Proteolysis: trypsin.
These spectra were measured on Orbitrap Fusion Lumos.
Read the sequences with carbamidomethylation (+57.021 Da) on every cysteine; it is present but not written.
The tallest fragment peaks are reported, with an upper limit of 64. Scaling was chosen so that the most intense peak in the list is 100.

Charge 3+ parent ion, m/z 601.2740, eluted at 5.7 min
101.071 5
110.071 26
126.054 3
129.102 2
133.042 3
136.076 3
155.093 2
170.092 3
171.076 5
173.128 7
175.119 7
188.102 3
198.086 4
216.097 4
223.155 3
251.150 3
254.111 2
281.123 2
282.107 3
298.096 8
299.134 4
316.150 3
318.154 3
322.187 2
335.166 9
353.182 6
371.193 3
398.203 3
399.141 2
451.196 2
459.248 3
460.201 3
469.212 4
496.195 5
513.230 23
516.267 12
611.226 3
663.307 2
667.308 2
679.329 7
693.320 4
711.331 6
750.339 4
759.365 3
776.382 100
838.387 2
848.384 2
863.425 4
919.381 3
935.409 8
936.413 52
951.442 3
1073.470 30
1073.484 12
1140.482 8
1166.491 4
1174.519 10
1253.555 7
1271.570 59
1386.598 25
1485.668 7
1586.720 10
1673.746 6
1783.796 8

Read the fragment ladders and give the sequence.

Charge 3+ and m/z 601.2740 put the neutral mass of the precursor at 1800.800 Da.

y series, read from the C-terminus, starting from water plus a proton (19.018):
y1 175.119: +156.101 = R
y2 322.187: +147.068 = F
y3 459.248: +137.061 = H
y4 516.267: +57.019 = G
y5 679.329: +163.062 = Y
y6 776.382: +97.053 = P
y7 936.413: +160.031 = C(+57.02)
y8 1073.470: +137.057 = H
y9 1174.519: +101.049 = T
y10 1271.570: +97.051 = P
y11 1386.598: +115.028 = D
y12 1485.668: +99.070 = V
y13 1586.720: +101.052 = T
y14 1673.746: +87.026 = S
Beyond the last y ion, up to the whole peptide (MH+): 128.06 = Q

Sequence matched: QSTVDPTHCPYGHFR (theoretical mass 1800.800 Da).

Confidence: 0.99
Explained peaks: 101.07: a1 | 110.07: H immonium | 133.04: C(cam) immonium | 136.08: Y immonium | 175.12: y1 | 188.10: a2 | 198.09: b2-H2O | 216.10: b2 | 298.10: internal-HC | 299.13: b3-H2O | 316.15: internal-TVD | 322.19: y2 | 398.20: b4-H2O | 399.14: internal-THC | 451.20: internal-DPTH | 459.25: y3 | 460.20: y7-NH3²⁺ | 496.20: internal-PTHC | 513.23: b5-H2O | 516.27: y4 | 679.33: y5 | 711.33: b7-H2O | 776.38: y6 | 848.38: b8-H2O | 919.38: y7-NH3 | 936.41: y7 | 1073.47: y8 | 1174.52: y9 | 1253.56: y10-H2O | 1271.57: y10 | 1386.60: y11 | 1485.67: y12 | 1586.72: y13 | 1673.75: y14